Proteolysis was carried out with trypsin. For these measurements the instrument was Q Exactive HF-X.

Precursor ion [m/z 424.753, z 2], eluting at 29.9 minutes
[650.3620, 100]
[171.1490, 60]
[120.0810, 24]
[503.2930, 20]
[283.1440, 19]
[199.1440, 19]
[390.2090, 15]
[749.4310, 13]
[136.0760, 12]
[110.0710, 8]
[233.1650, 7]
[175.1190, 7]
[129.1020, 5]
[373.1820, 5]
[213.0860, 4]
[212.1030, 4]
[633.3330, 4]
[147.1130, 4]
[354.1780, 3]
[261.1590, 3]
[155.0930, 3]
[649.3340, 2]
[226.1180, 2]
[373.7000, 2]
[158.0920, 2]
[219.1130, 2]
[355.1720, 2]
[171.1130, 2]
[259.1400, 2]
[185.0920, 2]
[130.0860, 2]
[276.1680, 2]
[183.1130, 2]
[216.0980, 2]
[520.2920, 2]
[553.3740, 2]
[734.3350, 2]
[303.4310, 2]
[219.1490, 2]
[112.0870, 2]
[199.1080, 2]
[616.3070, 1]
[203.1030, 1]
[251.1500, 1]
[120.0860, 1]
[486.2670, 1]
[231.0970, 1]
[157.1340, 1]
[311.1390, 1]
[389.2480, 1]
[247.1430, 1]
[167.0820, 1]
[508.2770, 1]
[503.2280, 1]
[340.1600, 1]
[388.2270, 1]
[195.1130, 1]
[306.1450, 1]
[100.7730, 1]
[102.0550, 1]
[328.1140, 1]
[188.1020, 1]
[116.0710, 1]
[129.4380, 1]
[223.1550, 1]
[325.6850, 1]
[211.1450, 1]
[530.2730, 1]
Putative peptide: VVFLNTR [very strong]
Modified residues: none
Formula: C39H65N11O10
Calculated mass: 847.4916 Da
Share of listed intensity explained: 71%
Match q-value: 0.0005
Measured neutral mass: 847.491 Da
Stretches of unproven order: none
Identified fragments: y(1) 175.12, y(2) 276.17, y(3) 390.21, y(4) 503.29, y(5) 650.36, y(5)^2 325.69, y(6) 749.43, b(2) 199.14, y(1)-NH3 158.09, y(2)-NH3 259.14, y(3)-NH3 373.18, y(4)-NH3 486.27, y(5)-NH3 633.33, a(2) 171.15, NT-CO internal 188.10, NT internal 216.10, VF-CO internal 219.15, FL-CO internal 233.17, VF internal 247.14, FL internal 261.16, Imm-R-NH3 112.09, Imm-F 120.08